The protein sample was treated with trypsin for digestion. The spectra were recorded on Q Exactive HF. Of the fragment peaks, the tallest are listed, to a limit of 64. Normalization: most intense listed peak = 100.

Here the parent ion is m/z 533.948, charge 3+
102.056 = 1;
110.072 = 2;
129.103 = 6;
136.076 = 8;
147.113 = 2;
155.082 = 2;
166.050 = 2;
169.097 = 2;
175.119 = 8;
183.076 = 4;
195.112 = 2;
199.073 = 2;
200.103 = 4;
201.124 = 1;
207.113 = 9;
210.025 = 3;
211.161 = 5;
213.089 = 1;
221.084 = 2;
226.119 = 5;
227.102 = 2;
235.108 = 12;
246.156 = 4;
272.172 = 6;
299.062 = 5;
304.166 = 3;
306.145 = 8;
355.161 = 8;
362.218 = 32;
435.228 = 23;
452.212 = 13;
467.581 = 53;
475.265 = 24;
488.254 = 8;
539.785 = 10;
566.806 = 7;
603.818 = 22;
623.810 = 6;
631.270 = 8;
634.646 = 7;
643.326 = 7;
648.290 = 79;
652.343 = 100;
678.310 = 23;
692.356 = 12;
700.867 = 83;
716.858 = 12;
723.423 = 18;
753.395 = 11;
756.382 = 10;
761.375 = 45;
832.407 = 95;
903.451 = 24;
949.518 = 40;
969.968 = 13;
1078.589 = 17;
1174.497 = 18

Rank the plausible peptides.
1. AQPPQEPEPPTRPR	firm, 99%

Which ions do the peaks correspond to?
[(102.06, "imm. E"), (175.12, "y1"), (183.08, "b2-NH3"), (195.11, "int(PP)"), (200.10, "b2"), (226.12, "int(QP)"), (227.10, "int(EP)"), (272.17, "y2"), (355.16, "int(PQE)"), (362.22, "y6++"), (435.23, "y11+++"), (452.21, "int(PPQE)"), (467.58, "y12+++"), (475.27, "y8++"), (539.79, "y9++"), (603.82, "y10++"), (652.34, "y11++"), (678.31, "int(PPQEPE)"), (692.36, "y12-NH3++"), (700.87, "y12++"), (723.42, "y6"), (756.38, "y13-NH3++"), (949.52, "y8")]
Probable second peptide in the scan: YAAIC(+57.02)QANR (2+, m/z 533.76): b2 235.11, b3 306.15, y4 488.25, y5 648.29, y6 761.38, y7 832.41, y8 903.45